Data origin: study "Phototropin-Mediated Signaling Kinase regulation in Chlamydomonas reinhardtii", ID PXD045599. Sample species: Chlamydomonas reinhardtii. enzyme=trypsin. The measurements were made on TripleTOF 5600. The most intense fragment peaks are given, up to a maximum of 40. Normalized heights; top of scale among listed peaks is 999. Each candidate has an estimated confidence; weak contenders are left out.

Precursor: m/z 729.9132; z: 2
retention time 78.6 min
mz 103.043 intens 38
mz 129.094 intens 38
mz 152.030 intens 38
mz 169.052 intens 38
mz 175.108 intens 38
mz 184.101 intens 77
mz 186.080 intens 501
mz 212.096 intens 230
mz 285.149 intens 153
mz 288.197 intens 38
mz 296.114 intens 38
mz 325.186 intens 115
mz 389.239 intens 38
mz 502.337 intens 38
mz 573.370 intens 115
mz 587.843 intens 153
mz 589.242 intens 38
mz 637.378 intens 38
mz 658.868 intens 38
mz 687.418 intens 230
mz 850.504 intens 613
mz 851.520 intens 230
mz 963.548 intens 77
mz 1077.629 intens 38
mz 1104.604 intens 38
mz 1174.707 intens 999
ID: GQVPNIYNALTIR
Conf.: 99%
Lower-ranked matches: none
Elemental formula: C65H107N19O19 | Matched intensity: 16% | Source protein: ATP synthase subunit beta, chloroplastic (atpB, P06541) | Position in protein: 28-40 | Taxon: Chlamydomonas reinhardtii | Observed mass: 1457.812 Da
Assignments:
mz 103.043 intens 38 <?>
mz 129.094 intens 38 <?>
mz 152.030 intens 38 <?>
mz 169.052 intens 38 <?>
mz 175.108 intens 38 <?>
mz 184.101 intens 77 <?>
mz 186.080 intens 501 <?>
mz 212.096 intens 230 <?>
mz 285.149 intens 153 <?>
mz 288.197 intens 38 <?>
mz 296.114 intens 38 <?>
mz 325.186 intens 115 <?>
mz 389.239 intens 38 <?>
mz 502.337 intens 38 <y4>
mz 573.370 intens 115 <y5>
mz 587.843 intens 153 <y10^2+>
mz 589.242 intens 38 <?>
mz 637.378 intens 38 <y11^2+>
mz 658.868 intens 38 <?>
mz 687.418 intens 230 <y6>
mz 850.504 intens 613 <?>
mz 851.520 intens 230 <?>
mz 963.548 intens 77 <y8>
mz 1077.629 intens 38 <?>
mz 1104.604 intens 38 <?>
mz 1174.707 intens 999 <?>